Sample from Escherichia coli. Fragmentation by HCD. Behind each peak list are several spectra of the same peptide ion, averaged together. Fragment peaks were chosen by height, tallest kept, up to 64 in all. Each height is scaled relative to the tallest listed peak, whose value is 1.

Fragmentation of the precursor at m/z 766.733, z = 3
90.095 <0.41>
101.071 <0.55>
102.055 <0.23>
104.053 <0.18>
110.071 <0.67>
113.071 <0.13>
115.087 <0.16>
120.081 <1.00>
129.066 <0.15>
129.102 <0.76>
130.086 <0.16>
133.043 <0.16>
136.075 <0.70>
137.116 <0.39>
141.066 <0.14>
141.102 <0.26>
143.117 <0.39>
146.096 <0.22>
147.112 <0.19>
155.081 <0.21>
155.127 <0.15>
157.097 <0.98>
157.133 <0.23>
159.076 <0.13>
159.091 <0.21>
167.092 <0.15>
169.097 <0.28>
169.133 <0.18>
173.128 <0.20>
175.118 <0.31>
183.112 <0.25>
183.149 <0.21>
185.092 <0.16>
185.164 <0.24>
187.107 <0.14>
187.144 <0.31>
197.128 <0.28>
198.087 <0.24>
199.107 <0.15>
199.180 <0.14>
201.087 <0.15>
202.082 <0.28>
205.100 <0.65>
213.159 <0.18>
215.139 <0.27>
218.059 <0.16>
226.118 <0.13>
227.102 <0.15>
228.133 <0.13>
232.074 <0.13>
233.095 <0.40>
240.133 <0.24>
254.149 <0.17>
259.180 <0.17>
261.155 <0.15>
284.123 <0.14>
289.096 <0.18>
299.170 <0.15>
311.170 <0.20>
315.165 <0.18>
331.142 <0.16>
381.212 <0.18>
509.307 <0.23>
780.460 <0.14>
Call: TMAC[Carbamidomethyl]GIAGLSVAADSLSAIKYAK [toss-up, 60%]
Annotation:
129.102: y1-H2O
136.075: imm Y
205.100: a2
233.095: b2
509.307: y4
147.112: y1
104.053: imm M
381.212: y3
130.086: y1-NH3
133.043: imm C(cam)
780.460: y7